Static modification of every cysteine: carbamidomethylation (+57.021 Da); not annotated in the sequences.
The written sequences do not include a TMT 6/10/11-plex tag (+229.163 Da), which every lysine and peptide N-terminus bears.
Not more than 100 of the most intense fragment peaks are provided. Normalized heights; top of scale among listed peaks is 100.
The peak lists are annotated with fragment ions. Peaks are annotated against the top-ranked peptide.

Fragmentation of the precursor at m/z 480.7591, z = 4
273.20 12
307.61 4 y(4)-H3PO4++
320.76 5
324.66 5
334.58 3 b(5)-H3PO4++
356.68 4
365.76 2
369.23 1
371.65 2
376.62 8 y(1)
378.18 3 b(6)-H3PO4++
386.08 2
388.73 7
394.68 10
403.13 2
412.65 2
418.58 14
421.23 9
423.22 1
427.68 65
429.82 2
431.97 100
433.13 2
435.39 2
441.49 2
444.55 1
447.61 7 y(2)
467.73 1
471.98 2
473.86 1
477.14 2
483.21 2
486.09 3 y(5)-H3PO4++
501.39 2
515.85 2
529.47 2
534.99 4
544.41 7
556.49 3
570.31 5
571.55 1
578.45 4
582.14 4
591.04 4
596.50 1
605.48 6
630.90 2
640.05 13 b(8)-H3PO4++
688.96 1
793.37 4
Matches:
1. SALS[Phospho]PSKS[Phospho]PAK	0.90
Modified residues: phosphorylation on S4 and phosphorylation on S8
Molecular formula: C70[13C]12H143N16[15N]3O28P2
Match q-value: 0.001
Measured neutral mass: 1919.007 Da
Order not fixed by the main ion series: S1-P9

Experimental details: Species sampled: Homo sapiens. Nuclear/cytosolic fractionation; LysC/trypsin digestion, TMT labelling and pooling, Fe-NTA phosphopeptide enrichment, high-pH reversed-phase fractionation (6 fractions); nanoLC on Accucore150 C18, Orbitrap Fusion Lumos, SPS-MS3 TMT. Recorded for this sample: strain: HEK293T; material: cells; extract: phosphopeptide enrichment (Fe-NTA); fraction: 6. The digest was prepared with trypsin. Instrument: Orbitrap Fusion Lumos, CID. Low-resolution MS/MS; allow 0.5 m/z on fragment masses.